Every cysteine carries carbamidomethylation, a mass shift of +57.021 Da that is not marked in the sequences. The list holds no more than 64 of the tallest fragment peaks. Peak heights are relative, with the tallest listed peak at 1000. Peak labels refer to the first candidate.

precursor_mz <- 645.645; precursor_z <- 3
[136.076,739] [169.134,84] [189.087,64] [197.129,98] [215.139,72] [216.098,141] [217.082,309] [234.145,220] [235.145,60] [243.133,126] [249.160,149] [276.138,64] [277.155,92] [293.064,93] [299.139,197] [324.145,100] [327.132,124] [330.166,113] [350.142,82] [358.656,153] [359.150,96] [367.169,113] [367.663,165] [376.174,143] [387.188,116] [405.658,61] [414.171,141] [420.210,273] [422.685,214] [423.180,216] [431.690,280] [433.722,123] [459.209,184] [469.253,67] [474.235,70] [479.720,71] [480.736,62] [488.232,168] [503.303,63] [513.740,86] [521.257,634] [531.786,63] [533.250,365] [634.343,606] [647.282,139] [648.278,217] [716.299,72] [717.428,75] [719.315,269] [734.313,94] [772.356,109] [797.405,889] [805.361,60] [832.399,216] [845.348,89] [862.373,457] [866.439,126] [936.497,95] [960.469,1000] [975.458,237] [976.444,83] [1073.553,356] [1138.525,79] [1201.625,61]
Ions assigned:
234.145,y2 +SK
420.210,y4 +GE
521.257,y5 +T
634.343,y6 +I
797.405,y7 +Y
960.469,y8 +Y
480.736,y8++
1073.553,y9 +I
276.138,b2 +M[+15.9949]K
647.282,b5 +ENQ
324.145,b5++
734.313,b6 +S
367.663,b6++
862.373,b7 +Q
431.690,b7++
975.458,b8 +I
488.232,b8++
1138.525,b9 +Y
716.299,b6-H2O
358.656,b6-H2O++
359.150,b6-NH3++
845.348,b7-NH3
422.685,b7-H2O++
423.180,b7-NH3++
479.720,b8-NH3++
197.129,int. IT-H2O
215.139,int. IT
216.098,int. QS
249.160,int. IY-CO
277.155,int. IY
299.139,int. YY-CO
327.132,int. YY
136.076,imm. Y
Likeliest peptide: M[+15.9949]KENQSQIYYITGESK
ID confidence: very high, 99%
Modified residues: oxidation on M1
Elemental formula: C83H131N21O30S
Theoretical neutral mass: 1933.9091 Da
Explained intensity: 69%
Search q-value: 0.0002
Order not shown by the fragments: M1-K2, E3-Q5, G13-E14, S15-K16
Likely co-fragmented peptide: SEIELADPNM[+15.9949]R/2 at m/z 645.80, with b2 217.082, b3 330.166, b4 459.209, y4 533.250, y5 648.278, y6 719.315, y7 832.399

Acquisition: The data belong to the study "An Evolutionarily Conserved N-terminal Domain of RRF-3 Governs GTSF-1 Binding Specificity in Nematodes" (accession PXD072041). The study covers Caenorhabditis briggsae and Pristionchus pacificus. Proteins were digested with trypsin. For these measurements the instrument was Q Exactive Plus and fragmentation was done by HCD.